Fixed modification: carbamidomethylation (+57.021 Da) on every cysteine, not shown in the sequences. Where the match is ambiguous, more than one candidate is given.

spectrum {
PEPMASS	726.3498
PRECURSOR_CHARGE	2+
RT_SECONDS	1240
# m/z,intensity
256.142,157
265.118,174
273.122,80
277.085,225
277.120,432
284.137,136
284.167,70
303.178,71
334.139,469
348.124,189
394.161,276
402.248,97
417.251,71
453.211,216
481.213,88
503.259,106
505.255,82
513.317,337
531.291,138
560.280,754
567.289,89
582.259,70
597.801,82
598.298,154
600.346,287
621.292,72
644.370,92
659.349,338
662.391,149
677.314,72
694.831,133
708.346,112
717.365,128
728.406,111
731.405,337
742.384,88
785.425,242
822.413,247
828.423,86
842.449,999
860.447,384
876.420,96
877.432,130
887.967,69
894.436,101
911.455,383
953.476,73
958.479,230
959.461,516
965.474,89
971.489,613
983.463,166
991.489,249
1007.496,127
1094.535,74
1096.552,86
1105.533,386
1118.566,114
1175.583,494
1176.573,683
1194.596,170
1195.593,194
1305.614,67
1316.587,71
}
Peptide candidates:
- FEGFEGGQSPLQR (confidence 0.99)
Modified residues: none
Molecular formula: C64H94N18O21
Monoisotopic mass: 1450.6841 Da
Precursor mass error: +0.7 ppm
Cleavages seen: 9 of 12
Organism: Myxococcus xanthus
Neutral mass: 1450.685 Da
Peak identities:
* 273.122 = int. GQS
* 277.120 = b2
* 303.178 = y2
* 334.139 = b3
* 453.211 = a4
* 481.213 = b4
* 513.317 = y4
* 600.346 = y5
* 728.406 = y6
* 785.425 = y7
* 842.449 = y8
* 953.476 = y9-H2O
* 971.489 = y9
* 1118.566 = y10
* 1175.583 = y11

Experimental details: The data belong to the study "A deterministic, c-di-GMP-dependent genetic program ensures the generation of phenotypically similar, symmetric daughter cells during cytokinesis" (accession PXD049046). Species of origin: Myxococcus xanthus. Recorded for this sample: material: cells; treatment: biotin 100 µM and cephalexin 35 µg/ml; time: 4 h; medium: 1% CTT liquid medium; extract: streptavidin enrichment of biotinylated proteins, on-bead tryptic digest. Digestion of the proteins employed trypsin. The spectra come from Orbitrap Exploris 480, and fragmentation was by HCD.